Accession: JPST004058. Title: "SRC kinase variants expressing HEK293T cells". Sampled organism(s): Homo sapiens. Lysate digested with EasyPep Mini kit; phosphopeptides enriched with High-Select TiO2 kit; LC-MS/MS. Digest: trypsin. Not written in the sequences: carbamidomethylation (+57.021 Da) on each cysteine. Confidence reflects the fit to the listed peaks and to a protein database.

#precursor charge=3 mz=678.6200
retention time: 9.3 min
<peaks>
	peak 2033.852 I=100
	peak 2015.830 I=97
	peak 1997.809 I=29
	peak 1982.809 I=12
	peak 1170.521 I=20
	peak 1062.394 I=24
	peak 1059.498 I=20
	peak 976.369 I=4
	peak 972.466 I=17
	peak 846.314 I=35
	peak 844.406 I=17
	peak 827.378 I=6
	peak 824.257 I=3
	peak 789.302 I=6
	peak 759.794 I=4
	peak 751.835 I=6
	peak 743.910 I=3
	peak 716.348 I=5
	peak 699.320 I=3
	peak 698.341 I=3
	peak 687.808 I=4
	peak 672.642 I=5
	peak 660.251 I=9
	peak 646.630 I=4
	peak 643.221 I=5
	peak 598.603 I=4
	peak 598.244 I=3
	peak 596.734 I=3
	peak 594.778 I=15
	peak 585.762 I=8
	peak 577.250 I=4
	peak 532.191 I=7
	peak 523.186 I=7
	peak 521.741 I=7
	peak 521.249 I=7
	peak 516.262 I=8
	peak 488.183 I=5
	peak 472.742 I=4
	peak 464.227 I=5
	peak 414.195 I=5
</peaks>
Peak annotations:
  532.191 y3
  660.251 y4
  789.302 y5
  846.314 y6
  488.183 y7++
  1062.394 y8
  759.794 y12++
  598.244 y14+++
  516.262 b4
  716.348 b6
  844.406 b7
  972.466 b8
  1059.498 b9
  594.778 b10++
  687.808 b12++
  751.835 b13++
  643.221 y4-NH3
  523.186 y8-NH3++
  698.341 b6-H2O
  699.320 b6-NH3
  827.378 b7-NH3
  414.195 b7-NH3++
  521.249 b9-H2O++
  521.741 b9-NH3++
  1170.521 b10-H2O
  585.762 b10-H2O++
  2033.852 precursor
Interpretation: QLHHEAQQSEGEQNY[+79.9663]R
Estimated probability: 99%
Modified residues: phosphorylation on Y15
Molecular formula: C80H121N28O33P
Matched intensity: 67%
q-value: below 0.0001
Source protein: Mismatch repair endonuclease PMS2 (PMS2, P54278)
Protein positions: 631-646
Species: Homo sapiens